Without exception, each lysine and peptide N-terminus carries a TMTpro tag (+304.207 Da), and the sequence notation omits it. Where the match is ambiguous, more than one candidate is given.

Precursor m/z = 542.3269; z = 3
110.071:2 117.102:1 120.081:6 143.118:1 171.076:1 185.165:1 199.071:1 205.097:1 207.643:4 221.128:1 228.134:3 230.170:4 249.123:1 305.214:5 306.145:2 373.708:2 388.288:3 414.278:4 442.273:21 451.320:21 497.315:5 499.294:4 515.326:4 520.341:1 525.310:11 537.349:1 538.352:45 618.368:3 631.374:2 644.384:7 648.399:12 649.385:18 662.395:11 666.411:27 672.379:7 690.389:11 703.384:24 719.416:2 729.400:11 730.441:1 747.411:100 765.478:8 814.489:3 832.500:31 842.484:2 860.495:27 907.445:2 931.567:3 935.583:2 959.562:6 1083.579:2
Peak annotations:
110.071  imm. H
120.081  imm. F
205.097  int(FG)
221.128  int(TF-CO)
228.134  int(VQ)
249.123  int(TF)
305.214  whole tag
306.145  int(TFG)
414.278  a1
442.273  b1
451.320  y1
515.326  a2
520.341  y2-H2O
525.310  b2-H2O
538.352  y2
648.399  y3-H2O
649.385  y3-NH3
662.395  a3
666.411  y3
672.379  b3-H2O
690.389  b3
719.416  a4
729.400  b4-H2O
747.411  b4
765.478  y4
832.500  a5
842.484  b5-H2O
860.495  b5
931.567  a6
935.583  y6
959.562  b6
Hits: {"HTFGLVQSK": 0.99}
Elemental formula: C62[13C]14H123N15[15N]4O19 | Intensity explained: 84% | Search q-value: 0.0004 | Protein's organism: Mus musculus | Precursor neutral mass: 1623.959 Da

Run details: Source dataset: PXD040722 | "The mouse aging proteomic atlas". Sample species: Mus musculus. Sample details: strain: C57BL/6J; genotype: wild type; mixed in run: ages 6, 15, 24 and 30 months. Protease used: trypsin. Measured on Orbitrap Fusion Lumos.